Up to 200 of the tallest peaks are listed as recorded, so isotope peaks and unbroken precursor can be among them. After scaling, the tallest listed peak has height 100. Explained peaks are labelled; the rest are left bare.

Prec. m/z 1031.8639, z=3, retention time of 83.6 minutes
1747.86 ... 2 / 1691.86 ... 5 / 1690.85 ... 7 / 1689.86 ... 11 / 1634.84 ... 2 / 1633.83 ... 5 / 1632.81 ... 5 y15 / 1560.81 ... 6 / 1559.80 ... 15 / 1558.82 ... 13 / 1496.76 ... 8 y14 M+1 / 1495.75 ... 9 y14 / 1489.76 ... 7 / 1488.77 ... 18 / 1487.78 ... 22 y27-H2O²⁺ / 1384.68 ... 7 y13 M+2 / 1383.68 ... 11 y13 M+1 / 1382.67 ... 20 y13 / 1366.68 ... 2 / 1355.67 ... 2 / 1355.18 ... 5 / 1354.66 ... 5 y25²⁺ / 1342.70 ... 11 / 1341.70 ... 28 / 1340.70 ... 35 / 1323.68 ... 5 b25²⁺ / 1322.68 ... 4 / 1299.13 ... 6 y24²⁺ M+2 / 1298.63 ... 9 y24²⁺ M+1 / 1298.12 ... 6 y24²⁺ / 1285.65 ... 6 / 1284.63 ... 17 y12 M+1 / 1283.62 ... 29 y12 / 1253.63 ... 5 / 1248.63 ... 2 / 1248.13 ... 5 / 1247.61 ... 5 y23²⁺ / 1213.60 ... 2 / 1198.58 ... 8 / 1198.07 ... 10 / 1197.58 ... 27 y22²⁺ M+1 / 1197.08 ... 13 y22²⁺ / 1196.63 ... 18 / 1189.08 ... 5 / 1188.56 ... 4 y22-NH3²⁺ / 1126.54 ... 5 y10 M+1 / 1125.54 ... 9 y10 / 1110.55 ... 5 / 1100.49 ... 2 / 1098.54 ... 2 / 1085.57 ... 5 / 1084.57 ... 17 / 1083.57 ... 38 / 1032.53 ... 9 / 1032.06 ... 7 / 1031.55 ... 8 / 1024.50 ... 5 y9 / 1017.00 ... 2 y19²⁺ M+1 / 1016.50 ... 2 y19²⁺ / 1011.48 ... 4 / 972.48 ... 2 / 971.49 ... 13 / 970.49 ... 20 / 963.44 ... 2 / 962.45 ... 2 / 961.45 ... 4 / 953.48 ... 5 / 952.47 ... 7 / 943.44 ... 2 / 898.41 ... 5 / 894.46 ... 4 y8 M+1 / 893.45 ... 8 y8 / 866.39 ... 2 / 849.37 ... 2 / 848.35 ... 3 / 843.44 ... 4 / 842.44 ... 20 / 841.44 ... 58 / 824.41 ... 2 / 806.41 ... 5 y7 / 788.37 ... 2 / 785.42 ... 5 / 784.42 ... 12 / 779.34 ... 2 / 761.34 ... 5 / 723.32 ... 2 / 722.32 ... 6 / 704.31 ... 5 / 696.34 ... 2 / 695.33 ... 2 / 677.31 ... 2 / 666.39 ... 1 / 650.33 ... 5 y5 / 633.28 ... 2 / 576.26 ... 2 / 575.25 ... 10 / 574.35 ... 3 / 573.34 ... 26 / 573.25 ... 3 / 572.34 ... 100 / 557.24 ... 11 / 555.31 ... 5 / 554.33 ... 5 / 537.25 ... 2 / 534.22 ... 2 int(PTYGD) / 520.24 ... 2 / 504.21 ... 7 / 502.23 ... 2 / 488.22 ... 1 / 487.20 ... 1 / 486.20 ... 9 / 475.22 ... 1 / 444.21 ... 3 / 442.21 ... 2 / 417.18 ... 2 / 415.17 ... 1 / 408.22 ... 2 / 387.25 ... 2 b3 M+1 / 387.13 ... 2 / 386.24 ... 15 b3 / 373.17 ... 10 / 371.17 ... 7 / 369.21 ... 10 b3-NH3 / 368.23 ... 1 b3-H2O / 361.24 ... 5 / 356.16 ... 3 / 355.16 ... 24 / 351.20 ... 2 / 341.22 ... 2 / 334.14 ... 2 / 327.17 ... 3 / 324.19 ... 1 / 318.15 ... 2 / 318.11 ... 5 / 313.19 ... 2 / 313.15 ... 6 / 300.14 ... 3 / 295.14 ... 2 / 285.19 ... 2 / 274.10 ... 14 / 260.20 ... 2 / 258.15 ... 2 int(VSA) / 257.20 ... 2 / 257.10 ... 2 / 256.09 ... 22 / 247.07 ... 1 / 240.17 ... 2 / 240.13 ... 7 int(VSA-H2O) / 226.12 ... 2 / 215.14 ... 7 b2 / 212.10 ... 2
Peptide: TLK[+43.0058]LTTPTYGDLNHLVSATMSGVTTC[+57.0215]LR (fairly high, 85%)
Formula: C132H221N37O44S2; Mass error: +2.1 ppm; Matched intensity: 26%; Bonds covered: 16 of 27; Residues the ladder does not order: T1-L2, P7-Y9, G10-N13, S17-A18, G22-V23, C26-R28

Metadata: The sample derives from Dreissena polymorpha. Proteolysis was carried out with trypsin. Source instrument: Q Exactive HF.